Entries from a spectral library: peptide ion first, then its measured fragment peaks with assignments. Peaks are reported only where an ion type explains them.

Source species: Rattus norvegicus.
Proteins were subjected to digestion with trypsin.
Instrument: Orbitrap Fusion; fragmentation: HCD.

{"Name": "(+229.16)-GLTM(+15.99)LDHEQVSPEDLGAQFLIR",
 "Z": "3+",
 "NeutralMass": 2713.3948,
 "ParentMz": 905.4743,
 "mz": [175.119, 230.170, 287.191, 342.130, 372.281, 400.276, 429.162, 473.329, 501.324, 507.268, 531.325, 571.790, 584.361, 635.819, 648.360, 697.446, 761.443, 804.473, 812.472, 876.470, 917.557, 949.527, 1032.582, 1258.679, 1345.710, 1444.778],
 "intensity": [24.7, 53.3, 8.6, 21.7, 7.9, 12.4, 6.4, 5.6, 20.7, 28.2, 7.8, 15.7, 23.1, 10.0, 14.0, 12.3, 7.0, 14.9, 100.0, 28.7, 45.7, 7.3, 12.5, 32.4, 22.1, 8.8],
 "label": ["y1", "whole tag", "b1", "int(PED)", "a2", "b2", "int(SPED)", "a3", "b3", "b7^2", "y4-NH3", "b8^2", "b4-CH4SO", "b9^2", "b4", "b5-CH4SO", "b5", "y7", "b6-CH4SO", "b6", "y8", "b7-CH4SO", "y9", "y11", "y12", "y13"]}
Chance of being right: 99%

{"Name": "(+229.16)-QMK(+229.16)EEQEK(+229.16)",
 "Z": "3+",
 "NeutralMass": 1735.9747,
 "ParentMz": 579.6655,
 "mz": [230.170, 330.234, 358.229, 376.276, 423.768, 488.289, 489.270, 505.319, 552.811, 573.663, 573.992, 616.351, 616.840, 624.865, 633.378, 681.362, 690.380, 762.420, 891.463, 1104.613],
 "intensity": [100.0, 15.6, 32.9, 33.0, 9.1, 18.7, 12.8, 17.6, 22.1, 15.3, 19.8, 8.4, 15.5, 15.3, 19.2, 19.4, 31.3, 16.9, 18.6, 4.9],
 "label": ["whole tag", "a1", "b1", "y1", "b3^2", "b4^2", "b2", "y2", "b5^2", "prec-H2O^3", "prec-NH3^3", "y3-NH3", "b6^2", "y6^2", "y3", "b7^2", "y7^2", "y4", "y5", "b5"]}
Chance of being right: 99%

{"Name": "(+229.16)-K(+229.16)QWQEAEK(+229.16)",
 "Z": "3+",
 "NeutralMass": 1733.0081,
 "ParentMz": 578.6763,
 "mz": [159.091, 230.170, 294.217, 358.247, 376.276, 451.287, 487.308, 505.319, 515.316, 573.003, 576.356, 587.428, 615.356, 679.878, 680.378, 687.389, 705.398, 715.488, 816.432, 833.456, 1019.535, 1147.592],
 "intensity": [6.5, 100.0, 10.9, 23.6, 36.9, 17.1, 5.6, 14.0, 20.0, 11.0, 27.9, 12.9, 10.7, 6.7, 8.4, 5.0, 20.4, 9.0, 8.3, 12.0, 8.7, 7.3],
 "label": ["Imm-W", "whole tag", "b1^2", "b2^2", "y1", "b3^2", "y2-H2O", "y2", "b4^2", "prec-NH3^3", "y3", "b1", "b6^2", "b7^2", "b7^2 M+1", "y4-H2O", "y4", "b2", "y5-NH3", "y5", "y6", "y7"]}
Chance of being right: 99%

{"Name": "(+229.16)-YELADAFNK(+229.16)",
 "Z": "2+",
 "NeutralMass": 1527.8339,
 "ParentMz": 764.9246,
 "mz": [120.081, 136.076, 230.170, 365.239, 376.276, 393.234, 490.319, 494.281, 522.277, 607.365, 635.361, 637.388, 706.398, 708.424, 821.425, 823.451, 892.461, 894.490, 1007.572, 1011.537, 1039.527, 1136.613],
 "intensity": [7.7, 9.8, 100.0, 17.1, 21.3, 17.3, 11.8, 13.2, 41.7, 5.4, 14.5, 8.8, 7.7, 17.3, 41.8, 5.7, 9.4, 6.4, 5.1, 3.9, 3.0, 3.2],
 "label": ["Imm-F", "Imm-Y", "whole tag", "a1", "y1", "b1", "y2", "a2", "b2", "a3", "b3", "y3", "b4", "y4", "b5", "y5", "b6", "y6", "y7", "a7", "b7", "y8"]}
Chance of being right: 99%